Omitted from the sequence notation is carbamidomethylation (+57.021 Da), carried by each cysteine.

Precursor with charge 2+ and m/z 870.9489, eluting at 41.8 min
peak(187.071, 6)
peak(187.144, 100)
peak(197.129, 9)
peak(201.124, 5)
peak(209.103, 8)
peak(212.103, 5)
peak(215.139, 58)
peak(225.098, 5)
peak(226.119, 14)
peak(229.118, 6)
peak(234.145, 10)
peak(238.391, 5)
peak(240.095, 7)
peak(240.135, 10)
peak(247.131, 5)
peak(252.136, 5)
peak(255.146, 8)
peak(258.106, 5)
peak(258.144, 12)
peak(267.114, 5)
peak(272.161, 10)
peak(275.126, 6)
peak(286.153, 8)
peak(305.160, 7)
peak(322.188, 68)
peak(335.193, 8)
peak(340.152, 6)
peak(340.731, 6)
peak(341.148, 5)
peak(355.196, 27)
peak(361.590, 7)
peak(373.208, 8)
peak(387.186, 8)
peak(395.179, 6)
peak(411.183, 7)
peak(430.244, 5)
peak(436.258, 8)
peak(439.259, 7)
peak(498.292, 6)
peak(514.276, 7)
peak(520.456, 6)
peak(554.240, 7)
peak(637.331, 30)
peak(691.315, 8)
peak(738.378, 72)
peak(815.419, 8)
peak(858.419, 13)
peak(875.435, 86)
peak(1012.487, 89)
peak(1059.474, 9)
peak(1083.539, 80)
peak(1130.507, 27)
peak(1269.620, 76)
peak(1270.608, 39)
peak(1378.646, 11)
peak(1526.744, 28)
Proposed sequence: TIGTVWAHHTSVEFR
Match confidence: almost certain
PTMs: none
Chemical formula: C79H117N23O22
Precursor mass error: +5.1 ppm
Matched intensity: 74%
Backbone bonds with an ion: 10 of 14
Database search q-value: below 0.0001
Observed mass: 1739.883 Da
Stretches of unproven order: T1-I2, S11-E13, F14-R15
Annotation: 187.144 a2, 197.129 b2-H2O, 201.124 int TV, 209.103 int AH, 215.139 b2, 229.118 int VE, 240.135 int GTV-H2O, 247.131 int HH-CO, 258.144 int GTV, 272.161 b3, 275.126 int HH, 286.153 int VW, 305.160 y2-NH3, 322.188 y2, 355.196 b4-H2O, 373.208 b4, 395.179 int WAH, 637.331 y5, 738.378 y6, 875.435 y7, 1012.487 y8, 1083.539 y9, 1269.620 y10, 1526.744 y13

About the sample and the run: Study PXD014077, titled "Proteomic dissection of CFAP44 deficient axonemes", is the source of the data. Sampled organism(s): Leishmania mexicana MHOM/GT/2001/U1103. Sample conditions: strain: MHOM/GT/2001/U1103 Cas9 T7; material: flagellar skeletons (axonemes) of promastigotes; genotype: parental (Cas9 T7); extract: detergent- and salt-insoluble flagellar skeleton fraction. enzyme=trypsin. Run on Q Exactive, fragmented with HCD.